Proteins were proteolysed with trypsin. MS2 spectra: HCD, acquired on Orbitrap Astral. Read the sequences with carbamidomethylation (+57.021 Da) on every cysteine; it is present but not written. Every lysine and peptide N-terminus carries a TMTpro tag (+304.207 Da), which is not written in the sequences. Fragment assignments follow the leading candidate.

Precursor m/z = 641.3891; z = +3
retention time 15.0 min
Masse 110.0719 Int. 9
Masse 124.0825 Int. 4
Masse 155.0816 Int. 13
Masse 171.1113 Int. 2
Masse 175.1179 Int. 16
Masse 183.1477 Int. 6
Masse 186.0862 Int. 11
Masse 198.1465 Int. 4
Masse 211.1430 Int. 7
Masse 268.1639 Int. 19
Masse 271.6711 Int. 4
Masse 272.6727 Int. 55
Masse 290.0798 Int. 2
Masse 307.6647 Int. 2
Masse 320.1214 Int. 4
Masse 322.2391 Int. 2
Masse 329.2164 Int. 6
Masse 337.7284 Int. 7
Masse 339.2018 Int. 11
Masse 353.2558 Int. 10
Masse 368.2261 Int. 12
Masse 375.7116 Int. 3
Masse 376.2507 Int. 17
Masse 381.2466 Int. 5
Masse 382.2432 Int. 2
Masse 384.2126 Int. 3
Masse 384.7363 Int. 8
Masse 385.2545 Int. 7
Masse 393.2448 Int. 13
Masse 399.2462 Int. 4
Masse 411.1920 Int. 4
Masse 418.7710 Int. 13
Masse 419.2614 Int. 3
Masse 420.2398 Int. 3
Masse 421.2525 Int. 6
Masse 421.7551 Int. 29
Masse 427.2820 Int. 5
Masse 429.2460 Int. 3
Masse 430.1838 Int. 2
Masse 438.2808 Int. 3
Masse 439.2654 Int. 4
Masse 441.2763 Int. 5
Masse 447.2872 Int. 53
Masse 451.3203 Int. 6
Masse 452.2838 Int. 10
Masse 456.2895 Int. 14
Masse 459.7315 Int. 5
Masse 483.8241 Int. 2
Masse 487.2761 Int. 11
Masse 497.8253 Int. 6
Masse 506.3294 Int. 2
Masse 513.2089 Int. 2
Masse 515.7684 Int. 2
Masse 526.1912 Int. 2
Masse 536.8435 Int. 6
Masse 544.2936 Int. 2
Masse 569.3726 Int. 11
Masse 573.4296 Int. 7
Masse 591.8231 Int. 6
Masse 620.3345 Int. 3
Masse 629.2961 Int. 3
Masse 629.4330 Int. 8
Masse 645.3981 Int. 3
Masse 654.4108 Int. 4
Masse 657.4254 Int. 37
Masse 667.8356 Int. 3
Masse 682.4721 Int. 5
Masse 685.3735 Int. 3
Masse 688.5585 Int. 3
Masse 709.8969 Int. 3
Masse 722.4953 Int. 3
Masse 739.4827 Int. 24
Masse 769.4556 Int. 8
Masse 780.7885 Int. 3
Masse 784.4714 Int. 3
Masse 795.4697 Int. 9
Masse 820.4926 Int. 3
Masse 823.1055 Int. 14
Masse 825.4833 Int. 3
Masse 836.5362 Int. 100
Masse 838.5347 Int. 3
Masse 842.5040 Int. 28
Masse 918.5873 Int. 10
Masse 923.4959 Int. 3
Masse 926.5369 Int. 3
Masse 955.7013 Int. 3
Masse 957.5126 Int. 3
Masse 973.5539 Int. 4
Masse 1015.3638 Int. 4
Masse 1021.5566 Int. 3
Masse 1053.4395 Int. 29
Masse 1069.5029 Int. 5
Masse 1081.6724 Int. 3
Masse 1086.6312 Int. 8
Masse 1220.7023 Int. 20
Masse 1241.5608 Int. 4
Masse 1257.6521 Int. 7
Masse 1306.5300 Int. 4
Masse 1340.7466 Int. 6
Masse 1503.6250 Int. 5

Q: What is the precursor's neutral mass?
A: 1921.145 Da; that is (m/z − 1.00728) times 3.

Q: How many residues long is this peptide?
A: It has 16 residues.

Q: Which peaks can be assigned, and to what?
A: y1 = 175.1179 | y3 = 385.2545 | y4 = 456.2895 | y5 = 569.3726 | y7 = 739.4827 | y8 = 836.5362 | y8 2+ = 418.7710 | b1 = 376.2507 | b2 = 447.2872 | b4 = 657.4254 | b6 = 842.5040 | b7 = 973.5539 | b8 = 1086.6312 | y3-NH3 = 368.2261 | y4-H2O = 438.2808 | y4-NH3 = 439.2654 | b6-NH3 = 825.4833 | a4 = 629.4330 | LPG internal = 268.1639 | PLQ internal = 339.2018 | LPGL internal = 381.2466 | PGLLA internal = 452.2838

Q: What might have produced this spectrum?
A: AAPLQGMLPGLLAPLR, probability 0.99

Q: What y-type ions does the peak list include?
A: y1, y3, y4, y5, y7 and y8.

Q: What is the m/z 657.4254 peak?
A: The signal at m/z 657.4254 corresponds to b4, namely the first 4 residues (AAPL), charge 1+.